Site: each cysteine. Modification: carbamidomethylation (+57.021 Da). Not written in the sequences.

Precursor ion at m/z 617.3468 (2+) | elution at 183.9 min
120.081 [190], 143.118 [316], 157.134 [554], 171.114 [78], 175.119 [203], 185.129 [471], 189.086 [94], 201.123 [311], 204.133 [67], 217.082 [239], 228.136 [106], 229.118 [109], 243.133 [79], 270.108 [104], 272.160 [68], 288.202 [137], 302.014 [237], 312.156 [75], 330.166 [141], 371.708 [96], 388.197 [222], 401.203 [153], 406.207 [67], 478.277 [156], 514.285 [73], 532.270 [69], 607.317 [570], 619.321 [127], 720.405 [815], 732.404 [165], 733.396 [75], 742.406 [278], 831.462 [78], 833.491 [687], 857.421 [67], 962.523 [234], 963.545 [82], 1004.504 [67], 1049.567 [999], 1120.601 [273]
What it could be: {"LASELLEW(+3.99)IR": "90%"}
Backbone bonds with an ion: 9 of 9
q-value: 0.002
Precursor neutral mass: 1232.679 Da
Residues the ladder does not order: none
Peaks accounted for: 1049.567 -> y8+ | 720.405 -> y5+ | 833.491 -> y6+ | 607.317 -> y4+ | 157.134 -> a2+ | 185.129 -> b2+ | 1120.601 -> y9+ | 217.082 -> internal SE | 962.523 -> y7+ | 175.119 -> y1+ | 478.277 -> y3+ | 401.203 -> b4+ | 330.166 -> internal SEL | 288.202 -> y2+ | 189.086 -> internal SE-CO | 243.133 -> internal EL | 312.156 -> internal SEL-H2O | 514.285 -> b5+ | 272.160 -> b3+

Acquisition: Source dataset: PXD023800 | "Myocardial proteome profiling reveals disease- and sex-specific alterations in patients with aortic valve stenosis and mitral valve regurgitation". The biological material was derived from Homo sapiens. Left ventricular myocardial biopsies from patients with aortic valve stenosis, mitral valve regurgitation and healthy donor hearts were profiled by label-free proteomics to find disease- and sex-specific protein changes. Individual samples were measured on an Orbitrap Fusion, and a pooled reference peptide mix from all groups was measured on a Q Exactive HF-X. Protease: trypsin. Method used for fragmentation: HCD.